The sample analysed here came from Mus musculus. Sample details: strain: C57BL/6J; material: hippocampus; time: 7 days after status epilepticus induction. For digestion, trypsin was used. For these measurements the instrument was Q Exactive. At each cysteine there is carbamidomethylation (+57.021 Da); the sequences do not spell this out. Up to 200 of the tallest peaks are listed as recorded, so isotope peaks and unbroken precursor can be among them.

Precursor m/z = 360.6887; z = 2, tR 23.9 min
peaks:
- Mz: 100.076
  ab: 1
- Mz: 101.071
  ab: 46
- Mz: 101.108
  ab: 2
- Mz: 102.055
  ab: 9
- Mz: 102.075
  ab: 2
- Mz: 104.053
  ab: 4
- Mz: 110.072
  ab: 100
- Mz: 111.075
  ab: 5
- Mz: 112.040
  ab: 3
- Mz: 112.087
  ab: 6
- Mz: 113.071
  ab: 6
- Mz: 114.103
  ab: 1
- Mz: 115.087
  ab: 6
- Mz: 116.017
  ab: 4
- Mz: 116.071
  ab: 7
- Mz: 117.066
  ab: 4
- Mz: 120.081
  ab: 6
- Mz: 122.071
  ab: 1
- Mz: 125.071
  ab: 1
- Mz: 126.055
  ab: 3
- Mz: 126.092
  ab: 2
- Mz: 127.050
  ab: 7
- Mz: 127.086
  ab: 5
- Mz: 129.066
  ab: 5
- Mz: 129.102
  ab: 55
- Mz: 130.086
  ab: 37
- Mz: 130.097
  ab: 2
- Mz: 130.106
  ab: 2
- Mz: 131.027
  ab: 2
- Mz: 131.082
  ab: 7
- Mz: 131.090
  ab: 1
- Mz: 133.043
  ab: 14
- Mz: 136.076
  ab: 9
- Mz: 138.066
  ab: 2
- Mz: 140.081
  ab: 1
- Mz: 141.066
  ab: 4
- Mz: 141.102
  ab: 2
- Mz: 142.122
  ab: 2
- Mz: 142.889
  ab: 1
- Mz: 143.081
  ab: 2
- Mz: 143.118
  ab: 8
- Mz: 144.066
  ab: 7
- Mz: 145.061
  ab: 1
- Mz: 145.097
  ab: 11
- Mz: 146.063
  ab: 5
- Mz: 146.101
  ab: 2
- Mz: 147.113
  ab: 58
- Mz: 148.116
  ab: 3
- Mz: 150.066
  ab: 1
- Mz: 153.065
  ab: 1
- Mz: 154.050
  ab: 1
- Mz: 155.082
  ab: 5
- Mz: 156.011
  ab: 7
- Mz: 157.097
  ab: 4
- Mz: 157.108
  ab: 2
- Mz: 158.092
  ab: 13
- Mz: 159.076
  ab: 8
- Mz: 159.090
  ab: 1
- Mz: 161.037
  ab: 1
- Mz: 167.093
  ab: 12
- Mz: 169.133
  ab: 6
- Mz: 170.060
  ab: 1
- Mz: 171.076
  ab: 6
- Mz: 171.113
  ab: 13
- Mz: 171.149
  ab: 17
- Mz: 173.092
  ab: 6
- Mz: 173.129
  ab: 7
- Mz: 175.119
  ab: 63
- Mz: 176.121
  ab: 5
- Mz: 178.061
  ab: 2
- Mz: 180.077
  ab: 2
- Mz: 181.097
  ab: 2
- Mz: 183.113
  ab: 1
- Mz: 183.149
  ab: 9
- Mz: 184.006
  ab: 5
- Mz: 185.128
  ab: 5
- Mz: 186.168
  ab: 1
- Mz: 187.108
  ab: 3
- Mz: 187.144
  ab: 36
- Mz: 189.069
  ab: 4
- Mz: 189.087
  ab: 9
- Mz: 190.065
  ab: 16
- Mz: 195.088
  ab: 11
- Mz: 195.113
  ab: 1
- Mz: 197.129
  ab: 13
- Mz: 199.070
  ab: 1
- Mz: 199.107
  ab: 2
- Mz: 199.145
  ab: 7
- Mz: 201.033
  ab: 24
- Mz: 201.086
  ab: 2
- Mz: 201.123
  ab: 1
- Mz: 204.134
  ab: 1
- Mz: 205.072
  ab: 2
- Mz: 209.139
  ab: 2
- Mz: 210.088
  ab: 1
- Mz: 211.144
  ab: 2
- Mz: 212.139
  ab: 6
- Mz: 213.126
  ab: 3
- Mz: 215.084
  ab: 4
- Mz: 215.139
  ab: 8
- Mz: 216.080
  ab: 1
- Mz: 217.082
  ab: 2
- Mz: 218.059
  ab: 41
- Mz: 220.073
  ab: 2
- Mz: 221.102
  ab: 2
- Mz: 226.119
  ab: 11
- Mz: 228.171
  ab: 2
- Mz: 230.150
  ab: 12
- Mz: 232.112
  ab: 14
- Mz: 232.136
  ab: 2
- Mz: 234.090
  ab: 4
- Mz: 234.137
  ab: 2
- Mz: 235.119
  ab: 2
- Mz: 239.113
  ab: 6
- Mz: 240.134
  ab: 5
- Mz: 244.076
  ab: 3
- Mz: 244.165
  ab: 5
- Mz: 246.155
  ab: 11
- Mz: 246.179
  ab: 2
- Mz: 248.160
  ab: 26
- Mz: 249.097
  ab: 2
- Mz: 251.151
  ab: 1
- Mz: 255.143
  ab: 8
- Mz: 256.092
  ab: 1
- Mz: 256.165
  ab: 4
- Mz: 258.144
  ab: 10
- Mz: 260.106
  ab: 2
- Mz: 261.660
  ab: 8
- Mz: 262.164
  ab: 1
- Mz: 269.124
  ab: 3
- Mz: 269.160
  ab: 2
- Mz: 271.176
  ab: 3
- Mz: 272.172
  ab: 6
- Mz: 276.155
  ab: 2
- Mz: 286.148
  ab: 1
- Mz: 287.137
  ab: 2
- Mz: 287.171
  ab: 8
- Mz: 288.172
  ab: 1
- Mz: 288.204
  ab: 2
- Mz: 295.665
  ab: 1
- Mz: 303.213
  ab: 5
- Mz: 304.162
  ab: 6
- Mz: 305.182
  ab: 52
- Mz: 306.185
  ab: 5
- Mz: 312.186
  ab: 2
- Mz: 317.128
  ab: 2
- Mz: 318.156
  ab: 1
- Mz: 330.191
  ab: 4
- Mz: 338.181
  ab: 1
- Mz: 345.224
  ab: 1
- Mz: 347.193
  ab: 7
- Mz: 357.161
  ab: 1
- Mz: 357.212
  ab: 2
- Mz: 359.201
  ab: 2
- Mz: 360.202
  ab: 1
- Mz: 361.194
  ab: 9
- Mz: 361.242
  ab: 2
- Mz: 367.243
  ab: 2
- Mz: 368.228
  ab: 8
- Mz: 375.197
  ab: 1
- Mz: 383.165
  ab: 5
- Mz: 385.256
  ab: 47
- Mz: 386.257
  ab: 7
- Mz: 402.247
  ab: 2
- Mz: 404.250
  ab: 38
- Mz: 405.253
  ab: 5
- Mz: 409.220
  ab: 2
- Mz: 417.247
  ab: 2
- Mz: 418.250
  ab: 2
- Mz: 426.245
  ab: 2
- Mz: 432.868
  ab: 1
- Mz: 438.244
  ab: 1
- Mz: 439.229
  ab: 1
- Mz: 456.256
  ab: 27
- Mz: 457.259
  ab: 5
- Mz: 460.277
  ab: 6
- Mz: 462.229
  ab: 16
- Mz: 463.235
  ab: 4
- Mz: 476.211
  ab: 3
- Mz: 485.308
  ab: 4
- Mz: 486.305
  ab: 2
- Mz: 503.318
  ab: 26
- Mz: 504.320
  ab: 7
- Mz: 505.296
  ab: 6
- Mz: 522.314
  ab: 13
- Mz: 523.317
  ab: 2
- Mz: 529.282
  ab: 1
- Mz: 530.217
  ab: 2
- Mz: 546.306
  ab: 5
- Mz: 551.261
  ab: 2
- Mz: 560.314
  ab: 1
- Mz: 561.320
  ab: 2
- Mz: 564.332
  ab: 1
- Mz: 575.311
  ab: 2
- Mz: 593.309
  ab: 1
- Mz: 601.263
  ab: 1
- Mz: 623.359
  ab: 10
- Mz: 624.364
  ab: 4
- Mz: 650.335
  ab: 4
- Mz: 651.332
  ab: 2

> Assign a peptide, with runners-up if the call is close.
- GCVVGTK | high

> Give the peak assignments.
101.108 is imm(K), 129.102 is y1-H2O+, 130.086 is y1-NH3+, 130.106 is y1-H2O+ 13C, 133.043 is imm(C(cam)), 147.113 is y1+, 148.116 is y1+ 13C, 190.065 is a2+, 218.059 is b2+, 230.150 is y2-H2O+, 240.134 is VGT-H2O internal, 248.160 is y2+, 256.165 is VVG internal, 258.144 is VGT internal, 287.171 is y3-H2O+, 288.172 is y3-H2O+ 13C, 305.182 is y3+, 306.185 is y3+ 13C, 317.128 is b3+, 357.212 is VVGT internal, 404.250 is y4+, 405.253 is y4+ 13C, 485.308 is y5-H2O+, 503.318 is y5+, 504.320 is y5+ 13C

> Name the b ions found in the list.
b2 and b3.